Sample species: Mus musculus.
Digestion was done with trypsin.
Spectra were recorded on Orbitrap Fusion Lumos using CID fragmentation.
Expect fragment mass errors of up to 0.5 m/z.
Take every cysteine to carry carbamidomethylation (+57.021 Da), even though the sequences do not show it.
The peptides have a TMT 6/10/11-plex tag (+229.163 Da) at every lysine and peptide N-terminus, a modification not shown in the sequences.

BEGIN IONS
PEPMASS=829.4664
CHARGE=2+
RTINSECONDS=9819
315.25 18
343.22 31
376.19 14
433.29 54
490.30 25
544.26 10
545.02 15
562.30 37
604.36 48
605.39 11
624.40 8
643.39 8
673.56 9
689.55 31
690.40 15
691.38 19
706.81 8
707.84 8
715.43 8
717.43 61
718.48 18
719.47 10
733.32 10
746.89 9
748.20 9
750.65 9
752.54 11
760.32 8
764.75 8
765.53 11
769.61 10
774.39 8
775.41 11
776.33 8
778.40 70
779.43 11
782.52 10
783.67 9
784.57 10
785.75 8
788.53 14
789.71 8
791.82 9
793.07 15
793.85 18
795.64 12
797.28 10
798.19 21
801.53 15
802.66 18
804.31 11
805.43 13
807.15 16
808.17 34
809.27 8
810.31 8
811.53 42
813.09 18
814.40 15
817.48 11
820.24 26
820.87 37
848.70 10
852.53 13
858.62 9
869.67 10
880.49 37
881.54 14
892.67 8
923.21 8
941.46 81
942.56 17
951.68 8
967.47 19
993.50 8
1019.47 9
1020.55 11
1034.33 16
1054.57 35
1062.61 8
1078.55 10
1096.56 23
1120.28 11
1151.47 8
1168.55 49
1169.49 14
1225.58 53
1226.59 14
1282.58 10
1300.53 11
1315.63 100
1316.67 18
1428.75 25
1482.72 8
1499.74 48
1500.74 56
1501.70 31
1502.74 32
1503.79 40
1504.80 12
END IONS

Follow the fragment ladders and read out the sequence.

For precursor m/z 829.4664 and charge 2+: neutral mass 1656.918 Da.

y ions in order from the C-terminus, measured from water plus a proton (19.018):
y1 376.19: +357.17 = K(+229.16)
y2 433.29: +57.10 = G
y3 562.30: +129.01 = E
y4 691.38: +129.08 = E
y5 778.40: +87.02 = S
y6 941.46: +163.06 = Y
y7 1054.57: +113.11 = L/I
y8 1168.55: +113.98 = N
y9 1315.63: +147.08 = F
The gap from the last y ion to the whole peptide (MH+) is 342.30, which corresponds to L/I with the terminal +229.16

Start at 1.007 (a proton) and follow the b series from the N-terminus:
b1 343.22: +342.21 = L/I with the terminal +229.16
b2 490.30: +147.08 = F
b3 604.36: +114.06 = N
b4 717.43: +113.07 = L/I
b5 880.49: +163.06 = Y
b6 967.47: +86.98 = S
b7 1096.56: +129.09 = E
b8 1225.58: +129.02 = E
b9 1282.58: +57.00 = G
From the last b ion up to MH+ less water: 357.33 = K(+229.16)

For the matched peptide, IFNLYSEEGK, the calculated mass is 1656.913 Da. Telling L from I takes more than these masses.

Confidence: near certain
Peak labels: 315.25 = a1, 343.22 = b1, 376.19 = y1, 433.29 = y2, 490.30 = b2, 562.30 = y3, 604.36 = b3, 605.39 = b3 13C, 691.38 = y4, 717.43 = b4, 718.48 = b4 13C, 778.40 = y5, 779.43 = y5 13C, 820.87 = precursor-H2O²⁺, 852.53 = a5, 880.49 = b5, 881.54 = b5 13C, 941.46 = y6, 942.56 = y6 13C, 967.47 = b6, 1054.57 = y7, 1078.55 = b7-H2O, 1096.56 = b7, 1168.55 = y8, 1169.49 = y8 13C, 1225.58 = b8, 1226.59 = b8 13C, 1282.58 = b9, 1315.63 = y9, 1316.67 = y9 13C